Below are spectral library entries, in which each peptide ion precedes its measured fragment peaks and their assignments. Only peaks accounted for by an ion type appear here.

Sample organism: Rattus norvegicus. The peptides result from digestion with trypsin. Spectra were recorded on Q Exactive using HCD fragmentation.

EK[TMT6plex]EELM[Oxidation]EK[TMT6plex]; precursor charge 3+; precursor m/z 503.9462
- m/z 102.0553 (I=5812) a(1)
- m/z 230.1701 (I=7473) intact tag
- m/z 231.0977 (I=399) int(EE-CO)
- m/z 241.0817 (I=2194) int(EE-H2O)
- m/z 244.1574 (I=469) b(2)++
- m/z 259.0923 (I=1084) int(EE)
- m/z 261.1265 (I=406) int(LM[Oxidation])
- m/z 294.6813 (I=3639) y(3)-CH4SO++
- m/z 299.6747 (I=444) b(3)-H2O++
- m/z 318.1671 (I=525) y(3)-NH3++
- m/z 326.6805 (I=1387) y(3)++
- m/z 376.2756 (I=9394) y(1)
- m/z 459.3138 (I=602) a(2)
- m/z 469.2970 (I=5214) b(2)-H2O
- m/z 482.6132 (I=660) precursor-CH4SO+++
- m/z 487.3076 (I=9627) b(2)
- m/z 588.3553 (I=10000) a(3)
- m/z 598.3396 (I=3320) b(3)-H2O
- m/z 616.3502 (I=6006) b(3)
- m/z 634.3415 (I=409) y(3)-H2O
- m/z 652.3535 (I=3807) y(3)
- m/z 701.4399 (I=2183) y(4)-CH4SO
- m/z 717.3972 (I=2385) a(4)
- m/z 727.3823 (I=3304) b(4)-H2O
- m/z 745.3924 (I=6358) b(4)
- m/z 765.4377 (I=520) y(4)
- m/z 830.4828 (I=1067) a(5)
- m/z 840.4663 (I=935) b(5)-H2O
- m/z 858.4764 (I=801) b(5)
Conf.: very high, 98%

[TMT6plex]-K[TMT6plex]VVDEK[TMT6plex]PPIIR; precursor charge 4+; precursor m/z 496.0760
- m/z 112.0871 (I=455) immonium R-NH3
- m/z 158.0923 (I=1578) y(1)-NH3
- m/z 175.1190 (I=8946) y(1)
- m/z 230.1704 (I=5605) intact tag
- m/z 271.1763 (I=631) y(2)-NH3
- m/z 294.2179 (I=3731) b(1)++
- m/z 298.2003 (I=494) y(5)++
- m/z 343.7518 (I=2318) b(2)++
- m/z 393.2861 (I=2225) b(3)++
- m/z 450.7992 (I=7359) b(4)++
- m/z 462.9688 (I=10000) b(6)+++
- m/z 476.8295 (I=948) y(6)++
- m/z 487.3067 (I=613) int(EK[TMT6plex])
- m/z 498.3436 (I=502) y(4)
- m/z 532.3483 (I=513) y(7)-H2O++
- m/z 541.3495 (I=4000) y(7)++
- m/z 565.3644 (I=3538) b(9)+++
- m/z 595.3940 (I=3628) y(5)
- m/z 598.8605 (I=585) y(8)++
- m/z 599.3649 (I=622) y(8)++ iso1
- m/z 693.9470 (I=569) b(6)++
- m/z 697.9314 (I=744) y(10)++
Conf.: very high, 99%

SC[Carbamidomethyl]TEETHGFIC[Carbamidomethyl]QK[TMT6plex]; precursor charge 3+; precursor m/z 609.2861
- m/z 102.0553 (I=679) immonium E
- m/z 110.0715 (I=8996) immonium H
- m/z 120.0808 (I=1838) immonium F
- m/z 133.0430 (I=2873) immonium C(cam)
- m/z 167.0927 (I=394) int(HG-CO)
- m/z 195.0874 (I=1982) int(HG)
- m/z 203.1023 (I=840) int(TE-CO)
- m/z 211.1188 (I=426) int(TH-CO)
- m/z 213.0868 (I=1071) int(TE-H2O)
- m/z 220.0750 (I=1790) a(2)
- m/z 230.1699 (I=6231) intact tag
- m/z 231.0972 (I=1776) int(TE)
- m/z 239.1130 (I=1386) int(TH)
- m/z 248.0697 (I=3082) b(2)
- m/z 289.0964 (I=411) int(C[Carbamidomethyl]Q)
- m/z 342.1294 (I=393) int(TEE-H2O)
- m/z 342.1549 (I=392) int(HGF)
- m/z 360.1391 (I=745) int(TEE)
- m/z 376.2754 (I=8417) y(1)
- m/z 487.3068 (I=2216) y(2)-NH3
- m/z 504.3334 (I=5415) y(2)
- m/z 559.8024 (I=2552) y(7)++
- m/z 647.3384 (I=1226) y(3)-NH3
- m/z 664.3640 (I=10000) y(3)
- m/z 674.8472 (I=388) y(9)++
- m/z 739.3649 (I=428) y(10)++
- m/z 777.4484 (I=4306) y(4)
- m/z 902.3291 (I=666) b(8)
- m/z 924.5151 (I=2380) y(5)
- m/z 981.5380 (I=6914) y(6)
- m/z 1049.3936 (I=730) b(9)
- m/z 1118.5931 (I=840) y(7)
Conf.: very high, 99%

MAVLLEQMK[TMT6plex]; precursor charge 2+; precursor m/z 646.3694
- m/z 104.0528 (I=704) immonium M
- m/z 171.1124 (I=487) int(AV)
- m/z 175.0896 (I=3047) a(2)
- m/z 185.1642 (I=869) int(VL-CO)
- m/z 199.1803 (I=962) int(LL-CO)
- m/z 203.0844 (I=10000) b(2)
- m/z 213.1591 (I=1199) int(VL)
- m/z 215.1389 (I=425) int(LE-CO)
- m/z 227.1751 (I=1015) int(LL)
- m/z 230.1697 (I=3579) intact tag
- m/z 240.0976 (I=235) int(EQ-H2O)
- m/z 243.1337 (I=584) int(LE)
- m/z 258.1077 (I=406) int(EQ)
- m/z 274.1577 (I=482) a(3)
- m/z 284.1964 (I=1295) int(AVL)
- m/z 302.1526 (I=6797) b(3)
- m/z 326.2432 (I=163) int(VLL)
- m/z 356.2194 (I=195) int(LLE)
- m/z 371.1919 (I=216) int(LEQ)
- m/z 376.2748 (I=6055) y(1)
- m/z 387.2420 (I=635) a(4)
- m/z 397.2805 (I=154) int(AVLL)
- m/z 415.2363 (I=685) b(4)
- m/z 507.3151 (I=5107) y(2)
- m/z 617.3610 (I=591) y(3)-H2O
- m/z 618.3476 (I=1992) y(3)-NH3
- m/z 635.3732 (I=4797) y(3)
- m/z 746.4051 (I=1591) y(4)-H2O
- m/z 747.3921 (I=429) y(4)-NH3
- m/z 764.4158 (I=6250) y(4)
- m/z 860.4726 (I=253) y(5)-NH3
- m/z 877.4991 (I=4746) y(5)
- m/z 990.5806 (I=1866) y(6)
Conf.: very high, 99%

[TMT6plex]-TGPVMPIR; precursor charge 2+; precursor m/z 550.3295
- m/z 104.0532 (I=2077) immonium M
- m/z 112.0871 (I=650) immonium R-NH3
- m/z 155.0813 (I=614) int(GP)
- m/z 157.1084 (I=338) y(1)-H2O
- m/z 158.0924 (I=1539) y(1)-NH3
- m/z 175.1189 (I=10000) y(1)
- m/z 183.1492 (I=3510) int(PI-CO)
- m/z 211.1439 (I=1863) int(PI)
- m/z 230.1701 (I=6734) intact tag
- m/z 254.1493 (I=769) int(GPV)
- m/z 271.1765 (I=1039) y(2)-NH3
- m/z 288.2030 (I=376) y(2)
- m/z 303.2231 (I=2040) a(1)
- m/z 331.2178 (I=2419) b(1)
- m/z 342.1848 (I=364) int(MPI)
- m/z 368.2291 (I=5241) y(3)-NH3
- m/z 385.2553 (I=1893) y(3)
- m/z 388.2392 (I=3140) b(2)
- m/z 485.2895 (I=544) b(3)
- m/z 499.2697 (I=1268) y(4)-NH3
- m/z 516.2968 (I=1139) y(4)
- m/z 541.3230 (I=1318) precursor-H2O++
- m/z 556.3651 (I=3769) a(4)
- m/z 584.3603 (I=8910) b(4)
- m/z 687.4052 (I=3068) a(5)
- m/z 712.4169 (I=1719) y(6)
- m/z 715.4005 (I=9455) b(5)
- m/z 752.4139 (I=520) y(7)-NH3
- m/z 769.4388 (I=4038) y(7)
- m/z 812.4525 (I=540) b(6)
- m/z 897.5458 (I=758) a(7)
- m/z 925.5320 (I=846) b(7)
Conf.: very high, 99%

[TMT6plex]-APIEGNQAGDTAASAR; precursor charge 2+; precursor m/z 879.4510
- m/z 112.0872 (I=386) immonium R-NH3
- m/z 158.0923 (I=587) y(1)-NH3
- m/z 175.1190 (I=3072) y(1)
- m/z 183.1494 (I=1832) int(PI-CO)
- m/z 211.1441 (I=613) int(PI)
- m/z 230.1699 (I=10000) intact tag
- m/z 273.2120 (I=6516) a(1)
- m/z 301.2072 (I=7001) b(1)
- m/z 316.1609 (I=1008) y(3)-NH3
- m/z 398.2601 (I=327) b(2)
- m/z 475.2626 (I=541) y(5)
- m/z 483.3476 (I=270) a(3)
- m/z 511.3429 (I=1512) b(3)
- m/z 576.3091 (I=6831) y(6)
- m/z 640.3859 (I=1200) b(4)
- m/z 691.3366 (I=314) y(7)
- m/z 729.3499 (I=482) y(15)++
- m/z 748.3577 (I=346) y(8)
- m/z 811.4501 (I=315) b(6)
- m/z 819.3938 (I=1088) y(9)
- m/z 870.4449 (I=457) precursor-H2O++
- m/z 939.5086 (I=1076) b(7)
- m/z 1010.5498 (I=439) b(8)
- m/z 1061.4937 (I=348) y(11)
- m/z 1101.4808 (I=289) y(12)-NH3
- m/z 1118.5155 (I=2203) y(12)
- m/z 1182.5902 (I=1395) b(10)
- m/z 1247.5601 (I=2027) y(13)
- m/z 1360.6360 (I=987) y(14)
- m/z 1457.6964 (I=6677) y(15)
Conf.: very high, 99%